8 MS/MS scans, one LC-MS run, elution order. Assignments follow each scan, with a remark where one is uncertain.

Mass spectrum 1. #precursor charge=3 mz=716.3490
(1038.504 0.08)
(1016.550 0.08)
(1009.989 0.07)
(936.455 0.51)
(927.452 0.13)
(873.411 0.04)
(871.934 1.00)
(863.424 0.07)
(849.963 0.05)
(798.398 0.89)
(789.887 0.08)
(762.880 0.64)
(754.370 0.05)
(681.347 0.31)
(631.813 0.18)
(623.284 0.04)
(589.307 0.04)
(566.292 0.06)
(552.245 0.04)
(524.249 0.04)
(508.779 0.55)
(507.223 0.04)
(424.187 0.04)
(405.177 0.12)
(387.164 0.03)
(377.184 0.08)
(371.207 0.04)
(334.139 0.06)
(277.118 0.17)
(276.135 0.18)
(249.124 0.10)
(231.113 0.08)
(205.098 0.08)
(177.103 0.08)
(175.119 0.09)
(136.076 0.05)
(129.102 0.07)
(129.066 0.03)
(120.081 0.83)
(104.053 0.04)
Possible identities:
* AGFEFAYVMDGLKEERER | very strong, 99%
Observed mass: 2146.025 Da
Peaks accounted for:
(1038.504 0.08) (y17^2)
(1016.550 0.08) (y8)
(1009.989 0.07) (y16^2)
(936.455 0.51) (y15^2)
(927.452 0.13) (y15-18^2)
(873.411 0.04) (none)
(871.934 1.00) (y14^2)
(863.424 0.07) (y14-17^2)
(849.963 0.05) (none)
(798.398 0.89) (y13^2)
(789.887 0.08) (y13-17^2)
(762.880 0.64) (y12^2)
(754.370 0.05) (y12-17^2)
(681.347 0.31) (y11^2)
(631.813 0.18) (y10^2)
(623.284 0.04) (b6)
(589.307 0.04) (y4)
(566.292 0.06) (y9^2)
(552.245 0.04) (b5)
(524.249 0.04) (a5)
(508.779 0.55) (y8^2)
(507.223 0.04) (none)
(424.187 0.04) (int(FEF))
(405.177 0.12) (b4)
(387.164 0.03) (b4-18)
(377.184 0.08) (a4)
(371.207 0.04) (none)
(334.139 0.06) (int(GFE))
(277.118 0.17) (int(FE))
(276.135 0.18) (b3)
(249.124 0.10) (int(FE-28))
(231.113 0.08) (none)
(205.098 0.08) (int(GF))
(177.103 0.08) (int(GF-28))
(175.119 0.09) (y1)
(136.076 0.05) (imm Y)
(129.102 0.07) (none)
(129.066 0.03) (b2)
(120.081 0.83) (imm F)
(104.053 0.04) (imm M)

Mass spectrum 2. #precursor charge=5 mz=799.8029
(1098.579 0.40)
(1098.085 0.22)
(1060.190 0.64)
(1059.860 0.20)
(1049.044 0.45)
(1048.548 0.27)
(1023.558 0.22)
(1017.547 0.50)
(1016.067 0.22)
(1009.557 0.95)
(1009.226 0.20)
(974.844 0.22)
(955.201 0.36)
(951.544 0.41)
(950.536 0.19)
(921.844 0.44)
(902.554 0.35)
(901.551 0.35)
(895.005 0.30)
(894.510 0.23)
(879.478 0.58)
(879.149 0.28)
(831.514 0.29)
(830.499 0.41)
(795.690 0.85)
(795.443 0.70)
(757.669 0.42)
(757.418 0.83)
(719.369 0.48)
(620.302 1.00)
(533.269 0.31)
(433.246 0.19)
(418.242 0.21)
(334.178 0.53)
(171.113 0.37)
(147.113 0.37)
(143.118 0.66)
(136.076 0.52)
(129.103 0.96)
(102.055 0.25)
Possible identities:
* GLYSKEEAEKLTDNEAVNVIFHPGFSTAEVVSDVSGR | weak, 60%
* something else | weak, 40%
Observed mass: 3993.978 Da
Peaks accounted for:
(1098.579 0.40) (none)
(1098.085 0.22) (none)
(1060.190 0.64) (b29^3 isotope)
(1059.860 0.20) (b29^3)
(1049.044 0.45) (none)
(1048.548 0.27) (none)
(1023.558 0.22) (none)
(1017.547 0.50) (none)
(1016.067 0.22) (none)
(1009.557 0.95) (none)
(1009.226 0.20) (none)
(974.844 0.22) (none)
(955.201 0.36) (none)
(951.544 0.41) (none)
(950.536 0.19) (none)
(921.844 0.44) (none)
(902.554 0.35) (none)
(901.551 0.35) (none)
(895.005 0.30) (none)
(894.510 0.23) (none)
(879.478 0.58) (none)
(879.149 0.28) (none)
(831.514 0.29) (none)
(830.499 0.41) (none)
(795.690 0.85) (none)
(795.443 0.70) (none)
(757.669 0.42) (none)
(757.418 0.83) (none)
(719.369 0.48) (y7)
(620.302 1.00) (y6)
(533.269 0.31) (y5)
(433.246 0.19) (none)
(418.242 0.21) (y4)
(334.178 0.53) (b3)
(171.113 0.37) (b2)
(147.113 0.37) (none)
(143.118 0.66) (a2)
(136.076 0.52) (imm Y)
(129.103 0.96) (none)
(102.055 0.25) (imm E)

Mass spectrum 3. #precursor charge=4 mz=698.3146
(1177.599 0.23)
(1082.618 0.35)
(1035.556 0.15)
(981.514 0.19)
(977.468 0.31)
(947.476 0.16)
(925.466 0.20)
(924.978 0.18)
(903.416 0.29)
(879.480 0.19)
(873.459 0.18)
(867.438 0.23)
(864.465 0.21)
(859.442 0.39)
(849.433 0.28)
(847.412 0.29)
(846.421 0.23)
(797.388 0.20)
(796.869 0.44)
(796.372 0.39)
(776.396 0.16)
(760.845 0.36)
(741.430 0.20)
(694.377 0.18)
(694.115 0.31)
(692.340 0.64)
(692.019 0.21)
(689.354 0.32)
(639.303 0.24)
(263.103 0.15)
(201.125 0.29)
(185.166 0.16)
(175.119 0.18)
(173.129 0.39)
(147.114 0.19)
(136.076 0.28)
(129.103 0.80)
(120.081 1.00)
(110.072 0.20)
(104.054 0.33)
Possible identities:
* MVNFGSAMFDVANEEGLASDRDQMR | weak, 60%
* something else | weak, 40%
Observed mass: 2789.229 Da
Peaks accounted for:
(1177.599 0.23) (none)
(1082.618 0.35) (none)
(1035.556 0.15) (none)
(981.514 0.19) (none)
(977.468 0.31) (none)
(947.476 0.16) (none)
(925.466 0.20) (none)
(924.978 0.18) (none)
(903.416 0.29) (y16^2)
(879.480 0.19) (none)
(873.459 0.18) (none)
(867.438 0.23) (none)
(864.465 0.21) (none)
(859.442 0.39) (none)
(849.433 0.28) (none)
(847.412 0.29) (none)
(846.421 0.23) (none)
(797.388 0.20) (none)
(796.869 0.44) (y14^2 isotope)
(796.372 0.39) (y14^2)
(776.396 0.16) (none)
(760.845 0.36) (y13^2)
(741.430 0.20) (none)
(694.377 0.18) (none)
(694.115 0.31) (none)
(692.340 0.64) (none)
(692.019 0.21) (none)
(689.354 0.32) (none)
(639.303 0.24) (y11^2)
(263.103 0.15) (none)
(201.125 0.29) (none)
(185.166 0.16) (none)
(175.119 0.18) (y1)
(173.129 0.39) (none)
(147.114 0.19) (none)
(136.076 0.28) (none)
(129.103 0.80) (none)
(120.081 1.00) (imm F)
(110.072 0.20) (none)
(104.054 0.33) (imm M)

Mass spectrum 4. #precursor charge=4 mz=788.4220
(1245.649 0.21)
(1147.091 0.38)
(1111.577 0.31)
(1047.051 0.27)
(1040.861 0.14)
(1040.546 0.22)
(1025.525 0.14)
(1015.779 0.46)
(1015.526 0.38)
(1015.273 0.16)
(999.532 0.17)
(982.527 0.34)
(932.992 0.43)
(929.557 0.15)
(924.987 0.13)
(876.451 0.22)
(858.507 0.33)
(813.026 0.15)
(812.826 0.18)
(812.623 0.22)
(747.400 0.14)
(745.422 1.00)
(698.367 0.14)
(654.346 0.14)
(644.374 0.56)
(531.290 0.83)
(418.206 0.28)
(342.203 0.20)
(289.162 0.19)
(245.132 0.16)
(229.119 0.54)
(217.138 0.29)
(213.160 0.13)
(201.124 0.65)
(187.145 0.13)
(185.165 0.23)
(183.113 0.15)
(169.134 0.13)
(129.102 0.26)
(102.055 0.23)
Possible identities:
* LMANQNNTGKKHETLAIVEEALTIIENR | strong, 90%
Observed mass: 3149.659 Da
Peaks accounted for:
(1245.649 0.21) (b23-17^2)
(1147.091 0.38) (b21^2)
(1111.577 0.31) (b20^2)
(1047.051 0.27) (b19^2)
(1040.861 0.14) (none)
(1040.546 0.22) (none)
(1025.525 0.14) (none)
(1015.779 0.46) (none)
(1015.526 0.38) (none)
(1015.273 0.16) (none)
(999.532 0.17) (none)
(982.527 0.34) (b18^2)
(932.992 0.43) (b17^2)
(929.557 0.15) (none)
(924.987 0.13) (none)
(876.451 0.22) (b16^2)
(858.507 0.33) (y7)
(813.026 0.15) (none)
(812.826 0.18) (none)
(812.623 0.22) (none)
(747.400 0.14) (none)
(745.422 1.00) (y6)
(698.367 0.14) (b19^3)
(654.346 0.14) (none)
(644.374 0.56) (y5)
(531.290 0.83) (y4)
(418.206 0.28) (y3)
(342.203 0.20) (int(IVE))
(289.162 0.19) (y2)
(245.132 0.16) (b2)
(229.119 0.54) (int(VE))
(217.138 0.29) (a2)
(213.160 0.13) (int(IV))
(201.124 0.65) (int(VE-28))
(187.145 0.13) (none)
(185.165 0.23) (int(IV-28))
(183.113 0.15) (none)
(169.134 0.13) (none)
(129.102 0.26) (none)
(102.055 0.23) (imm E)

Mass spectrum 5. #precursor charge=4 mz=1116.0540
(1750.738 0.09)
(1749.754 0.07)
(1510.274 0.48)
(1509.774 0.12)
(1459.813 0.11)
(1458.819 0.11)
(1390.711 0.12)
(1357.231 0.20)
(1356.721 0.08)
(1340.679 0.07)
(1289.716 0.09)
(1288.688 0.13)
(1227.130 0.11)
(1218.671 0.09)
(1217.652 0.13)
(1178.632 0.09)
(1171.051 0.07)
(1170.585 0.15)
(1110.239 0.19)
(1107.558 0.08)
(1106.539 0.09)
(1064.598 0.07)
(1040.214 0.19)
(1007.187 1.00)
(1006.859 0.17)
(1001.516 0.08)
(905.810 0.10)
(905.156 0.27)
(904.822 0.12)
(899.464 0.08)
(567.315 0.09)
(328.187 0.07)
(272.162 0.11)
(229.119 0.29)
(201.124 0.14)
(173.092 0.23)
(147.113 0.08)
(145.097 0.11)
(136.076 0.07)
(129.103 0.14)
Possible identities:
* TAVTQYDYKNDDYGDPM[Oxidation]LNNEIAIELGLATEEELVEIKK | weak, 60%
* something else | weak, 40%
Observed mass: 4460.187 Da
Peaks accounted for:
(1750.738 0.09) (none)
(1749.754 0.07) (b15)
(1510.274 0.48) (none)
(1509.774 0.12) (none)
(1459.813 0.11) (y13 isotope)
(1458.819 0.11) (y13)
(1390.711 0.12) (none)
(1357.231 0.20) (y24^2 isotope)
(1356.721 0.08) (y24^2)
(1340.679 0.07) (none)
(1289.716 0.09) (none)
(1288.688 0.13) (y11)
(1227.130 0.11) (none)
(1218.671 0.09) (none)
(1217.652 0.13) (y10)
(1178.632 0.09) (none)
(1171.051 0.07) (none)
(1170.585 0.15) (none)
(1110.239 0.19) (none)
(1107.558 0.08) (none)
(1106.539 0.09) (none)
(1064.598 0.07) (none)
(1040.214 0.19) (none)
(1007.187 1.00) (none)
(1006.859 0.17) (none)
(1001.516 0.08) (none)
(905.810 0.10) (none)
(905.156 0.27) (y24^3 isotope)
(904.822 0.12) (y24^3)
(899.464 0.08) (none)
(567.315 0.09) (none)
(328.187 0.07) (none)
(272.162 0.11) (b3)
(229.119 0.29) (none)
(201.124 0.14) (none)
(173.092 0.23) (b2)
(147.113 0.08) (y1)
(145.097 0.11) (a2)
(136.076 0.07) (imm Y)
(129.103 0.14) (y1-18)

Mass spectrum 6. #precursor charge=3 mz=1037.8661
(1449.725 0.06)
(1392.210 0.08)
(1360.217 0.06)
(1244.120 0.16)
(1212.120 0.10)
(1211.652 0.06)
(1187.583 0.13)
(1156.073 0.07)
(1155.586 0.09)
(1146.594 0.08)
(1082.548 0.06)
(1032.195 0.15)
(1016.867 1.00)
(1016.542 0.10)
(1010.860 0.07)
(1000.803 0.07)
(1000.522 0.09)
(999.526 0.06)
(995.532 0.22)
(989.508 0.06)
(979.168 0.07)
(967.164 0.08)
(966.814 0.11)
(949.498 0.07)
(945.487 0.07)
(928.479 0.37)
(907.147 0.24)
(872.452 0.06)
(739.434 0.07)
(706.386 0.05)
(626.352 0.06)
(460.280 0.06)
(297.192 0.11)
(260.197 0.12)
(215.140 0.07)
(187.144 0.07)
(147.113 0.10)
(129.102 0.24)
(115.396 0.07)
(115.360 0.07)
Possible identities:
* ITDPAKLMEFIEQEEKM[Oxidation]LKDM[Oxidation]VAEIK | strong, 90%
Observed mass: 3110.576 Da
Peaks accounted for:
(1449.725 0.06) (y12-17)
(1392.210 0.08) (none)
(1360.217 0.06) (none)
(1244.120 0.16) (none)
(1212.120 0.10) (none)
(1211.652 0.06) (none)
(1187.583 0.13) (none)
(1156.073 0.07) (none)
(1155.586 0.09) (none)
(1146.594 0.08) (b10)
(1082.548 0.06) (none)
(1032.195 0.15) (p-17^3)
(1016.867 1.00) (none)
(1016.542 0.10) (none)
(1010.860 0.07) (none)
(1000.803 0.07) (none)
(1000.522 0.09) (none)
(999.526 0.06) (b9)
(995.532 0.22) (none)
(989.508 0.06) (none)
(979.168 0.07) (none)
(967.164 0.08) (none)
(966.814 0.11) (none)
(949.498 0.07) (y8)
(945.487 0.07) (none)
(928.479 0.37) (none)
(907.147 0.24) (none)
(872.452 0.06) (none)
(739.434 0.07) (b7)
(706.386 0.05) (y6)
(626.352 0.06) (b6)
(460.280 0.06) (y4)
(297.192 0.11) (int(PAK))
(260.197 0.12) (y2)
(215.140 0.07) (b2)
(187.144 0.07) (a2)
(147.113 0.10) (y1)
(129.102 0.24) (y1-18)
(115.396 0.07) (none)
(115.360 0.07) (none)

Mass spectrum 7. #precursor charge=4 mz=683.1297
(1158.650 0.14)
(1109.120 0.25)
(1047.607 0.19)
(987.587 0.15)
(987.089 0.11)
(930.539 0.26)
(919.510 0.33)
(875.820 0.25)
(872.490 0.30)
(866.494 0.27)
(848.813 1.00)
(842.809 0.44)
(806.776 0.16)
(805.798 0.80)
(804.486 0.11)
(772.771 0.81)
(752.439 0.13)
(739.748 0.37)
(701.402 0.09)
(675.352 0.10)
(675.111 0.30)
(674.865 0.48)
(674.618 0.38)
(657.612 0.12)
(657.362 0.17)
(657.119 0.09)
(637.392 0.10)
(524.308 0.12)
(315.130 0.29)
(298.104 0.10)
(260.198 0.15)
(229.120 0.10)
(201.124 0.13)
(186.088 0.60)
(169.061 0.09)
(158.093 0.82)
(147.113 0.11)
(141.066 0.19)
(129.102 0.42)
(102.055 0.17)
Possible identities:
* NAEVVDEIKDITELLKDTESKVLK | very strong, 99%
Observed mass: 2728.490 Da
Peaks accounted for:
(1158.650 0.14) (y20^2)
(1109.120 0.25) (y19^2)
(1047.607 0.19) (y9)
(987.587 0.15) (y17^2 isotope)
(987.089 0.11) (y17^2)
(930.539 0.26) (y16^2)
(919.510 0.33) (y8)
(875.820 0.25) (none)
(872.490 0.30) (y23^3)
(866.494 0.27) (y15^2)
(848.813 1.00) (y22^3)
(842.809 0.44) (none)
(806.776 0.16) (none)
(805.798 0.80) (y21^3)
(804.486 0.11) (y7)
(772.771 0.81) (y20^3)
(752.439 0.13) (y13^2)
(739.748 0.37) (y19^3)
(701.402 0.09) (y18^3)
(675.352 0.10) (none)
(675.111 0.30) (none)
(674.865 0.48) (none)
(674.618 0.38) (none)
(657.612 0.12) (none)
(657.362 0.17) (none)
(657.119 0.09) (none)
(637.392 0.10) (y11^2)
(524.308 0.12) (y9^2)
(315.130 0.29) (b3)
(298.104 0.10) (b3-17)
(260.198 0.15) (y2)
(229.120 0.10) (int(EV))
(201.124 0.13) (int(EV-28))
(186.088 0.60) (b2)
(169.061 0.09) (b2-17)
(158.093 0.82) (a2)
(147.113 0.11) (y1)
(141.066 0.19) (none)
(129.102 0.42) (y1-18)
(102.055 0.17) (imm E)

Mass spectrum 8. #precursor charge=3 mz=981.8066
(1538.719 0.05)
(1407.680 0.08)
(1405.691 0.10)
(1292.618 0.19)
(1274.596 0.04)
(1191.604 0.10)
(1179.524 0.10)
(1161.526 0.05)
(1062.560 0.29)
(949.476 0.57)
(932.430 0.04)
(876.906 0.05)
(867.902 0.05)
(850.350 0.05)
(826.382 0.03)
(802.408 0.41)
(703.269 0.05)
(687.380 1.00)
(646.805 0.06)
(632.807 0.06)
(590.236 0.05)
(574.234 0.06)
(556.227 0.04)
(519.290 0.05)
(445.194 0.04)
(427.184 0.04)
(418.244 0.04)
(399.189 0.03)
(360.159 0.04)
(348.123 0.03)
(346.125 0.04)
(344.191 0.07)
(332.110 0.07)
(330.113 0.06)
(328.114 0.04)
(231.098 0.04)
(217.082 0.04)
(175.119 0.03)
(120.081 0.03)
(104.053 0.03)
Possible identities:
* ESDLEEFSKNILMDTELFDPATSGVR | weak, 50%
* ESDLEEFSKNLLMDTELFDPATSGVR | weak, 50%
The I/L forms fit the peaks equally well.
Observed mass: 2942.398 Da
Peaks accounted for for the first candidate:
(1538.719 0.05) (y14)
(1407.680 0.08) (y13)
(1405.691 0.10) (b12)
(1292.618 0.19) (none)
(1274.596 0.04) (b11-18)
(1191.604 0.10) (y11)
(1179.524 0.10) (b10)
(1161.526 0.05) (none)
(1062.560 0.29) (y10)
(949.476 0.57) (y9)
(932.430 0.04) (none)
(876.906 0.05) (b15^2)
(867.902 0.05) (b15-18^2)
(850.350 0.05) (b7)
(826.382 0.03) (b14^2)
(802.408 0.41) (y8)
(703.269 0.05) (none)
(687.380 1.00) (y7)
(646.805 0.06) (b11^2)
(632.807 0.06) (none)
(590.236 0.05) (none)
(574.234 0.06) (b5)
(556.227 0.04) (b5-18)
(519.290 0.05) (y5)
(445.194 0.04) (b4)
(427.184 0.04) (b4-18)
(418.244 0.04) (y4)
(399.189 0.03) (none)
(360.159 0.04) (int(LMD))
(348.123 0.03) (int(MDT))
(346.125 0.04) (int(DTE))
(344.191 0.07) (y7^2)
(332.110 0.07) (b3)
(330.113 0.06) (int(MDT-18))
(328.114 0.04) (int(DTE-18))
(231.098 0.04) (int(TE))
(217.082 0.04) (b2)
(175.119 0.03) (y1)
(120.081 0.03) (imm F)
(104.053 0.03) (imm M)

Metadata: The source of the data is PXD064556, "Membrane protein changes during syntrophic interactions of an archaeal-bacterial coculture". Species listed for the study: Nitratidesulfovibrio vulgaris str. Hildenborough and Methanococcus maripaludis S2. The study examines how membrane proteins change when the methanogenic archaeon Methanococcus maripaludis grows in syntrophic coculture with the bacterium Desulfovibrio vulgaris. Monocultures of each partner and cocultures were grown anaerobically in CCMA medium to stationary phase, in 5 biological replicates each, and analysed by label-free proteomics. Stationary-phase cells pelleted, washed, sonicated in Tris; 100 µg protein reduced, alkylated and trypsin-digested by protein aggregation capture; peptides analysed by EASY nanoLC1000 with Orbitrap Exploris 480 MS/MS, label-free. Sample conditions: treatment: monoculture; material: whole cells; medium: CCMA medium, anaerobic, 37 °C; time: stationary phase. Protein digestion was performed with trypsin. Which instrument and fragmentation? Orbitrap Exploris 480 and HCD.